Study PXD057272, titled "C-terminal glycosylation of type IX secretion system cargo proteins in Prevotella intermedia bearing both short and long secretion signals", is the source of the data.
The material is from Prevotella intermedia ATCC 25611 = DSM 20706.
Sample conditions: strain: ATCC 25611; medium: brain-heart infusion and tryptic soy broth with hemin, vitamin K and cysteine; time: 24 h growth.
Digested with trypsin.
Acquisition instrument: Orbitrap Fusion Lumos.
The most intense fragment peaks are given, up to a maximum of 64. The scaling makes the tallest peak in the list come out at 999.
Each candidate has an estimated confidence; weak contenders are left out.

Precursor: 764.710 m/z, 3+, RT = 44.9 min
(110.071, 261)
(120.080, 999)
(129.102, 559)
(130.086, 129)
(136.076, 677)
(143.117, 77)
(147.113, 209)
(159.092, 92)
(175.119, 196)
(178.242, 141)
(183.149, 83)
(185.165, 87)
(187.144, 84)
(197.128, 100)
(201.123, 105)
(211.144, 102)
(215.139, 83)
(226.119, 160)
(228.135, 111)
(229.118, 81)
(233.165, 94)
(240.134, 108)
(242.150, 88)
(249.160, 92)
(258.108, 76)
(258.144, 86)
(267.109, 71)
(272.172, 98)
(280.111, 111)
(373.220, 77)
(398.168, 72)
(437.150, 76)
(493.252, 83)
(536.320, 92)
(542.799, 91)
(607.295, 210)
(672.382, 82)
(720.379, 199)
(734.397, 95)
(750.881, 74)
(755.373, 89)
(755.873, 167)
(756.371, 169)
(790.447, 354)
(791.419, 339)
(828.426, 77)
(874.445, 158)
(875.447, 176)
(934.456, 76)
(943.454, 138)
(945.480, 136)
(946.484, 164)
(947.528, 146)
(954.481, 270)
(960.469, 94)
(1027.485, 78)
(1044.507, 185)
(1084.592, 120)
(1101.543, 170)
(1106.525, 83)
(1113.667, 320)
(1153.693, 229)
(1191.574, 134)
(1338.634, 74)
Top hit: NAH[+57.0215]LNIAYFFTDYEKFNK, 65%; or [+57.0215]-NAHLNIAYFFTDYEKFNK, 10%; or other, 25%
Too few site-determining ions to place the modification firmly.
Observed mass: 2291.108 Da
Assignments (top candidate): {"imm H": 110.071, "imm F": 120.080, "y1-H2O": 129.102, "y1-NH3": 130.086, "imm Y": 136.076, "y1": 147.113, "internal-LN": 228.135, "internal-EK-H2O": 240.134, "internal-EK": 258.144, "b4": 493.252, "y4": 536.320, "b5": 607.295, "b6": 720.379, "b7": 791.419, "y6": 828.426, "y7": 943.454, "b8": 954.481, "y8-NH3": 1027.485, "y8": 1044.507, "b9": 1101.543, "y9": 1191.574, "y10": 1338.634}